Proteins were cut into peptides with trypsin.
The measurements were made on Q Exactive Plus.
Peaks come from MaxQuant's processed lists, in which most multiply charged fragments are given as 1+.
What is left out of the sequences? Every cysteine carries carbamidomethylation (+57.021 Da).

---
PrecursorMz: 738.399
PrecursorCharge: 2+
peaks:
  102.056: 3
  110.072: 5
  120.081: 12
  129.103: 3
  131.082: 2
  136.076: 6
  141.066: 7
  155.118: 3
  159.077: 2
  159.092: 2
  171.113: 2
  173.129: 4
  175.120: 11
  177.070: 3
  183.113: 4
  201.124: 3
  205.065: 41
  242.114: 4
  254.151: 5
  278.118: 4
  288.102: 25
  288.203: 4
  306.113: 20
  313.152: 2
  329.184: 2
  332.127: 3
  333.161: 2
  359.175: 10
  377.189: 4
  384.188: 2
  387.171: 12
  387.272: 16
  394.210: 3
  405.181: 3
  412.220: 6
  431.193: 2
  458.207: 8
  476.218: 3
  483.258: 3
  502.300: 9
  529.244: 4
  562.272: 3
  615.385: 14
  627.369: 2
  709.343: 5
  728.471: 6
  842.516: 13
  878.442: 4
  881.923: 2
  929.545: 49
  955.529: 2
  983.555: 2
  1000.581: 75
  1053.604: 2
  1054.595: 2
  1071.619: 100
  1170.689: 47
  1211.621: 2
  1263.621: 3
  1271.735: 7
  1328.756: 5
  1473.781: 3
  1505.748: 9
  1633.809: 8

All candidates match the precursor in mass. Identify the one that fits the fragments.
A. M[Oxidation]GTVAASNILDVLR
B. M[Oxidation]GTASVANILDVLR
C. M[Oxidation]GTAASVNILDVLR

Choice A (M[Oxidation]GTVAASNILDVLR). Count the b and y ions that match: 17 for A, 12 for B and 12 for C.

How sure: firm
What each peak is:
175.120  y1
288.203  y2
387.272  y3
502.300  y4
615.385  y5
728.471  y6
842.516  y7
929.545  y8
1000.581  y9
1071.619  y10
1170.689  y11
1271.735  y12
1328.756  y13
205.065  b2
306.113  b3
405.181  b4
476.218  b5
983.555  y9-NH3
1053.604  y10-H2O
1054.595  y10-NH3
627.369  y12-H2O^2
141.066  b2-CH4SO
242.114  b3-CH4SO
288.102  b3-H2O
387.171  b4-H2O
412.220  b5-CH4SO
458.207  b5-H2O
483.258  b6-CH4SO
529.244  b6-H2O
177.070  a2
278.118  a3
377.189  a4
131.082  GT-CO internal
159.077  GT internal
171.113  VA internal
173.129  TV-CO internal
183.113  TV-H2O internal
201.124  TV internal
329.184  GTVA internal